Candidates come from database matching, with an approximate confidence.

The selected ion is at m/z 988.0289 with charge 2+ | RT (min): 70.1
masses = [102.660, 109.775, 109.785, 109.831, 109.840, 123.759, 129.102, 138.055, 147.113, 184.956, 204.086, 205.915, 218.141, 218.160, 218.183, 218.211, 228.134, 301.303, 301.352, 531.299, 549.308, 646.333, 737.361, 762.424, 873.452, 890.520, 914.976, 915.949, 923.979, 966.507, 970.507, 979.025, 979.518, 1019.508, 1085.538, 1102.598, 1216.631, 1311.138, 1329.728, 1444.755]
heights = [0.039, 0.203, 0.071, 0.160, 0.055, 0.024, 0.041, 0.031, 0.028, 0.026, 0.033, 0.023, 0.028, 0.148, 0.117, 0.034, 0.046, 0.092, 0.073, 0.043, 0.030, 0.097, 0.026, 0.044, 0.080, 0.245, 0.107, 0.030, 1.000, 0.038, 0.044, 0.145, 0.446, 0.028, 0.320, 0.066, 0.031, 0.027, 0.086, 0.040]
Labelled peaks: 147.113 is y1, 890.520 is y7, 1102.598 is y9, 1216.631 is y10, 1329.728 is y11, 1444.755 is y12, 228.134 is b2, 531.299 is b4, 646.333 is b5, 873.452 is b7, 970.507 is b8, 1085.538 is b9, 914.976 is b15(2+), 129.102 is y1-18, 979.025 is p-18(2+), 979.518 is p-17(2+)
Candidate sequences:
1. VQFRDLNPDVNVFQRK 99%
Modified residues: none; Molecular formula: C88H139N27O25; Mass error: -0.1 ppm; Share of listed intensity explained: 44%; Bonds covered: 8 of 15; Protein: V-type proton ATPase 116 kDa subunit a 1 (Atp6v0a1, Q9Z1G4); Residues: 35-50; Organism: Mus musculus

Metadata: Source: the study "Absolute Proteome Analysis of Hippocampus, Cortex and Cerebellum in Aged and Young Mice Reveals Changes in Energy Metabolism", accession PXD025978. Sample species: Mus musculus. Sample conditions: strain: C57BL/10J; extract: SDS lysate, MED FASP LysC and trypsin digest. The digesting enzyme was trypsin. The mass spectrometer used was Q Exactive HF, with HCD as the fragmentation method.